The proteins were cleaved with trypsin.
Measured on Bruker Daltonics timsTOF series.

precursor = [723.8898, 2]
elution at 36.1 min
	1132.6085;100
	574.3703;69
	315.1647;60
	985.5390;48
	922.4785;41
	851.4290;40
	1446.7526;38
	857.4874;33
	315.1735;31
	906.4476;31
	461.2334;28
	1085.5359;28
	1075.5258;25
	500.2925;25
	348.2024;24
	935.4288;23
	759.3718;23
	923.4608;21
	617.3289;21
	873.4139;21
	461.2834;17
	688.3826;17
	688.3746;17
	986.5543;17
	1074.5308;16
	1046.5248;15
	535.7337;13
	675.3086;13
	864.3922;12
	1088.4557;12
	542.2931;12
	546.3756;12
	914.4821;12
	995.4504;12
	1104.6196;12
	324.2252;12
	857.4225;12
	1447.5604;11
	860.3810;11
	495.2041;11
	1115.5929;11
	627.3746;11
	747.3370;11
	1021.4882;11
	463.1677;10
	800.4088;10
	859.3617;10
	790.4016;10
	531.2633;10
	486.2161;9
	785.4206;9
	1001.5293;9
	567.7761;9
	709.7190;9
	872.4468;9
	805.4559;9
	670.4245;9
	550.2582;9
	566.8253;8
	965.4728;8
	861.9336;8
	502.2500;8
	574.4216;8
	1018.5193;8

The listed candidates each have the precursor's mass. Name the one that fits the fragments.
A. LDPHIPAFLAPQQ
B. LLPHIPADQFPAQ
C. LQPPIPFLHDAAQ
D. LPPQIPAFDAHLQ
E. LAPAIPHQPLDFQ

Best fit: B

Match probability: 0.99
Peak identities: 315.1647 -> y3, 324.2252 -> b3, 348.2024 -> internal-LPH, 461.2834 -> b4, 546.3756 -> a5, 574.3703 -> b5, 857.4874 -> b8, 873.4139 -> y8, 985.5390 -> b9, 1104.6196 -> a10, 1115.5929 -> b10-NH3, 1132.6085 -> b10